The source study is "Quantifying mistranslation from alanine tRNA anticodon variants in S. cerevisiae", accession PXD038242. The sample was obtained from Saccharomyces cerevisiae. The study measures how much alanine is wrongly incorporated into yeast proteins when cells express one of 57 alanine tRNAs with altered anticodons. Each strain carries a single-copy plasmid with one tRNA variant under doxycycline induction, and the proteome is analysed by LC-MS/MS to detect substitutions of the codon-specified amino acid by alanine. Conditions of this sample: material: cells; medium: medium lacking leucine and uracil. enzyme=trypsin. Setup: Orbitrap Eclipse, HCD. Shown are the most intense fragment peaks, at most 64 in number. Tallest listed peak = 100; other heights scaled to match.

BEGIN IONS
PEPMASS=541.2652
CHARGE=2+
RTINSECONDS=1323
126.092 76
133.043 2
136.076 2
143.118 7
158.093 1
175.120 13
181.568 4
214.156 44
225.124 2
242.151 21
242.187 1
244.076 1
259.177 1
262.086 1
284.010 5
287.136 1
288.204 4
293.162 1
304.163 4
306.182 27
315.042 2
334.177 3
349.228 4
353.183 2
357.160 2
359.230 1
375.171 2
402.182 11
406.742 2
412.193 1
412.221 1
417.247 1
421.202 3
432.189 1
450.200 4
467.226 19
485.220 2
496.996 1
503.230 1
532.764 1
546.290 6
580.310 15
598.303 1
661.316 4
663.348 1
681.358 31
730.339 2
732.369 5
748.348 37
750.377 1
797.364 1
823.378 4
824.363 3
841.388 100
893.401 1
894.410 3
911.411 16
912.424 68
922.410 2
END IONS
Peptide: K[+42.0106]YSDEELR
Conf.: 0.99
Formula: C46H72N12O18; Calculated monoisotopic mass: 1080.5088 Da; Share of listed intensity explained: 34%; Bonds covered: 7 of 7; Source protein: V-type proton ATPase subunit H (VMA13, P41807); Residues whose order the peaks leave open: none
Fragment annotation:
126.092 → Imm-K(ac)-NH3
136.076 → Imm-Y
143.118 → a1
158.093 → y1-NH3
175.120 → y1
288.204 → y2
306.182 → a2
334.177 → b2
417.247 → y3
546.290 → y4
661.316 → y5
730.339 → y6-H2O
748.348 → y6
893.401 → y7-H2O
911.411 → y7